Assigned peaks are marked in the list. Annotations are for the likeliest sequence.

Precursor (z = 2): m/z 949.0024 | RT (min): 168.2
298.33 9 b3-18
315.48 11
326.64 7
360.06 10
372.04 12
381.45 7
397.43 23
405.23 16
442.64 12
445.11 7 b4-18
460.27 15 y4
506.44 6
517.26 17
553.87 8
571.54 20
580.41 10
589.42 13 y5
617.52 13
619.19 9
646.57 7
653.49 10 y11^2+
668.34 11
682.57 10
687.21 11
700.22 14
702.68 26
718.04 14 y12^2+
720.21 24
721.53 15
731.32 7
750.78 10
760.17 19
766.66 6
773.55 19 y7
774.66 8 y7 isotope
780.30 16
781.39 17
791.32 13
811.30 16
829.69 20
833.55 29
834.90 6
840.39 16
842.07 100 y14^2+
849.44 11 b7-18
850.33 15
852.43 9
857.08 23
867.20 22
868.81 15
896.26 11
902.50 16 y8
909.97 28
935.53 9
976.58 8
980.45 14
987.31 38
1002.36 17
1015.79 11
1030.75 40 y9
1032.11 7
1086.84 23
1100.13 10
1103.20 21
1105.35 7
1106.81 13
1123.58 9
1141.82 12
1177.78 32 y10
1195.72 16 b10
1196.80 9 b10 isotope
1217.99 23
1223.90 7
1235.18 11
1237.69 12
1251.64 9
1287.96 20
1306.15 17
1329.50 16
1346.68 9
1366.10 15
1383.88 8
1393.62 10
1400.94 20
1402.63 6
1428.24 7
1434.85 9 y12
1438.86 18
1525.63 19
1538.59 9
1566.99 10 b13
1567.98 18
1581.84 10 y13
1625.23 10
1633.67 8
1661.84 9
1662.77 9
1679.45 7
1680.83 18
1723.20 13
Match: TITFEQFKEALEELAK (prob. 99%)
Modifications: none; Molecular formula: C87H137N19O28; Matched intensity: 24%; Bonds covered: 12 of 15; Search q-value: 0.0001; From protein: Tubulin polymerization-promoting protein (TPPP, Q27957); Residues: 109-124; Neutral mass: 1895.990 Da

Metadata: The biological source of the sample is Bos taurus. Conditions of this sample: material: brain cortex; health: healthy; treatment: aged (16-24 years). Proteolytic enzyme: trypsin. Precursors were fragmented using CID; instrument: LTQ Orbitrap. Fragments were measured at unit resolution, so match them within 0.5 m/z.